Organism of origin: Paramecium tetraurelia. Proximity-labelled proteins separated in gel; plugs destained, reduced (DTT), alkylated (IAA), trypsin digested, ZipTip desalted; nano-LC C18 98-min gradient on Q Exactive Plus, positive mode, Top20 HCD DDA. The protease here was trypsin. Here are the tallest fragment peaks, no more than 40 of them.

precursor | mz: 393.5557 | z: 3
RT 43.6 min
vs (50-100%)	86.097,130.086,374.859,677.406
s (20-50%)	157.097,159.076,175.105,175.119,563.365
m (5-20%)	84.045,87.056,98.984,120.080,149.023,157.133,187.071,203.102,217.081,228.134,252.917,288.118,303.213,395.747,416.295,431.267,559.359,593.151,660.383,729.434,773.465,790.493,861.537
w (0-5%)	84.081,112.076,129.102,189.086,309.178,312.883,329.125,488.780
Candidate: TTDALNFLKR, probability 0.99
Modified residues: none
Precursor error: -0.2 ppm
Matched intensity: 66%
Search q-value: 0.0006
Source protein: Large ribosomal subunit protein uL4 (GSPATT00023827001, Q3SEA6)
Position in protein: 165-174
Order not fixed by the main ion series: none
Interpreted peaks:
y1 175.119
y2 303.213
y3 416.295
y4 563.365
y5 677.406
y6 790.493
y6++ 395.747
y7++ 431.267
y8++ 488.780
b2 203.102
y5-NH3 660.383
y6-NH3 773.465
a2 175.105
int DA-CO 159.076
int DA 187.071
int TD-CO 189.086
int TD 217.081
int LN 228.134
int TDA 288.118
Imm-K-NH3 84.081
Imm-L/I 86.097
Imm-N 87.056
Imm-F 120.080